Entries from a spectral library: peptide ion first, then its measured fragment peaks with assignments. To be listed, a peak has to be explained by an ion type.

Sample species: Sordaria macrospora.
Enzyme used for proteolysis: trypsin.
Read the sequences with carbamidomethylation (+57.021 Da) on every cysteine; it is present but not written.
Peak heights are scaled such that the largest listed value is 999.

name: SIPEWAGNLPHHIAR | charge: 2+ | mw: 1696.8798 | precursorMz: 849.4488
159.092 (52) immonium W, 173.129 (174) a2
175.119 (128) y1, 199.108 (90) int. PE-CO
227.102 (221) int. PE, 228.134 (82) int. NL
246.156 (93) y2, 359.240 (110) y3
413.182 (149) int. PEW, 484.219 (103) int. PEWA
496.302 (137) y4, 636.342 (208) y11(2+)
655.282 (77) int. PEWAGN, 700.856 (47) y12(2+)
730.411 (804) y6, 740.372 (46) y13-H2O(2+)
740.880 (156) y13-NH3(2+), 749.388 (999) y13(2+)
840.435 (44) prec-H2O(2+), 843.498 (158) y7
957.530 (108) y8, 1014.561 (501) y9
1085.592 (454) y10, 1271.672 (249) y11
1400.709 (46) y12, 1497.774 (203) y13
END
Probability correct: 99%

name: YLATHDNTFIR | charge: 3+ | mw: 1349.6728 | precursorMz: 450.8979
110.072 (189) immonium H, 120.081 (55) immonium F
136.076 (999) immonium Y, 145.097 (23) int. AT-CO
157.133 (47) int. LA-CO, 158.092 (12) y1-NH3
173.092 (28) int. AT, 175.119 (104) y1
185.129 (43) int. LA, 221.103 (12) int. TH-H2O
239.114 (55) int. TH, 249.159 (360) a2
253.093 (49) int. HD, 277.154 (38) b2
288.204 (33) y2, 292.141 (20) int. ATH-H2O
310.150 (22) int. ATH, 354.141 (20) int. THD
425.179 (20) int. ATHD, 435.272 (31) y3
442.723 (32) y7-H2O(2+), 443.216 (23) y7-NH3(2+)
536.321 (51) y4, 585.303 (30) y10-H2O(2+)
633.336 (17) y5-NH3, 650.363 (198) y5
747.377 (10) y6-H2O, 748.362 (28) y6-NH3
765.388 (406) y6, 902.450 (164) y7
985.484 (58) y8-H2O, 1003.496 (254) y8
1056.525 (70) y9-H2O, 1057.508 (13) y9-NH3
1074.527 (267) y9, 1187.614 (126) y10
END
Probability correct: 99%

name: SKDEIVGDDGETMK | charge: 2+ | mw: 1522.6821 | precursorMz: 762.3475
129.102 (741) y1-H2O, 130.086 (63) y1-NH3
147.113 (116) y1, 198.123 (74) b2-H2O
199.108 (53) b2-NH3, 216.134 (308) b2
244.129 (36) int. KD, 245.074 (71) int. DE
272.123 (39) int. VGD, 278.153 (86) y2
313.149 (83) b3-H2O, 331.161 (184) b3
358.161 (100) int. DEI, 379.201 (164) y3
442.195 (93) b4-H2O, 457.230 (39) int. DEIV
460.203 (200) b4, 486.254 (24) int. KDEI
545.294 (141) a5, 555.279 (28) b5-H2O
565.263 (258) y5, 573.291 (155) b5
644.360 (74) a6, 654.341 (43) b6-H2O
672.355 (154) b6, 680.291 (203) y6
718.827 (15) y13(2+), 729.372 (18) b7
753.339 (26) prec-H2O(2+), 795.318 (77) y7
834.325 (34) y8-H2O, 844.399 (53) b8
852.340 (966) y8, 933.392 (30) y9-H2O
951.406 (999) y9, 959.429 (22) b9
1064.491 (365) y10, 1145.494 (24) b11
1193.537 (193) y11, 1228.536 (32) b12-H2O
1246.539 (23) b12, 1290.552 (23) y12-H2O
1308.567 (495) y12
END
Probability correct: 99%

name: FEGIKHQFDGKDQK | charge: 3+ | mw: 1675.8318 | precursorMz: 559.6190
129.102 (999) y1-H2O, 130.086 (136) y1-NH3
147.113 (163) y1, 186.124 (59) int. GK
249.123 (997) a2, 257.161 (275) y2-H2O
258.144 (386) y2-NH3, 266.125 (69) int. HQ
275.172 (350) y2, 277.118 (376) b2
301.150 (37) int. DGK, 334.139 (173) b3
390.197 (132) y3, 575.314 (289) b5
690.346 (148) y6, 692.355 (44) y12-NH3(2+)
693.337 (110) b12-NH3(2+), 694.365 (196) b6-H2O
700.854 (114) y12(2+), 756.881 (125) y13-NH3(2+)
765.883 (47) b13(2+), 837.408 (300) y7
948.441 (214) y8-NH3, 965.459 (48) y8
1102.517 (151) b9
END
Probability correct: 99%